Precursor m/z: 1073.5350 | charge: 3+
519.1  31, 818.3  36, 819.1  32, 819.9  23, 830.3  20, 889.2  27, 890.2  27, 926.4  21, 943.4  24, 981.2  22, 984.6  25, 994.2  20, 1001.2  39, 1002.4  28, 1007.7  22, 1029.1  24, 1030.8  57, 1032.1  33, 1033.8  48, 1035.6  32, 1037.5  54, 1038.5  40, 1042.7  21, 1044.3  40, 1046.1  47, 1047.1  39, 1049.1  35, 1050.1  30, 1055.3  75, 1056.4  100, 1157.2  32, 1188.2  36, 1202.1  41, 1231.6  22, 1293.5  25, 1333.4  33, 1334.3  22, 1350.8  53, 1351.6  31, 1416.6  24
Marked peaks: 519.1 -> y4+, 818.3 -> y7+, 830.3 -> b15++, 889.2 -> y8+, 943.4 -> b17++, 1001.2 -> b18++, 1035.6 -> y28+++ or b19-H2O++, 1044.3 -> b19++, 1333.4 -> y12+, 1334.3 -> y12+ M+1, 1350.8 -> b25++
Leading candidate: NQQVHTNGPVLDDQILLDSEIADAIENEK
Confidence in the match: 90%
Calculated mass: 3217.5739 Da | Bond coverage: 7 of 28 | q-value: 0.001 | Observed mass: 3217.583 Da | Residues whose order the peaks leave open: N1-I15, E20-I21, D23-I25, E26-K29

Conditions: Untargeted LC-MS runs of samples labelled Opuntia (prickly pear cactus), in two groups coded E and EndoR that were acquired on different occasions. Peptides were generated by digestion with trypsin. Fragmented using CID. Expect fragment mass errors of up to 0.5 m/z.